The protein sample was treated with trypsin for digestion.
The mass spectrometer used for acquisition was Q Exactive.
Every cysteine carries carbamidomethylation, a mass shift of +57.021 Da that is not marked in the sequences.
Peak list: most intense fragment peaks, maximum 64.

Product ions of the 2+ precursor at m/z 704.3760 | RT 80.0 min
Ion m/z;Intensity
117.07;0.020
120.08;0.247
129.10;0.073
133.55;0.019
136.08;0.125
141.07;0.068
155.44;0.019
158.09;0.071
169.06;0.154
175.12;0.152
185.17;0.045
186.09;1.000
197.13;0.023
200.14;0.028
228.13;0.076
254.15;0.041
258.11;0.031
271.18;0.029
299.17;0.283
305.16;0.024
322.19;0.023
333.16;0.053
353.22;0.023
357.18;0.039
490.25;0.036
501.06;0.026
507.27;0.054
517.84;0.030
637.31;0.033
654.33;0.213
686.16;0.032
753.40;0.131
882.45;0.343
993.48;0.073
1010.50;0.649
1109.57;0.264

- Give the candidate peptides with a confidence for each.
  ANIVQEVFNAFR - very high

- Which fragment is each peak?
  120.08 (imm F) | 158.09 (a2) | 169.06 (b2-NH3) | 175.12 (y1) | 186.09 (b2) | 200.14 (NI-CO internal) | 228.13 (NI internal) | 258.11 (QE internal) | 271.18 (a3) | 299.17 (b3) | 305.16 (y2-NH3) | 322.19 (y2) | 333.16 (FNA internal) | 357.18 (VQE internal) | 490.25 (y4-NH3) | 507.27 (y4) | 637.31 (y5-NH3) | 654.33 (y5) | 753.40 (y6) | 882.45 (y7) | 993.48 (y8-NH3) | 1010.50 (y8) | 1109.57 (y9)

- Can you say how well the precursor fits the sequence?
  Against the calculated m/z of 704.3726, the error is +4.8 ppm.

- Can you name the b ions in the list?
  b2 and b3.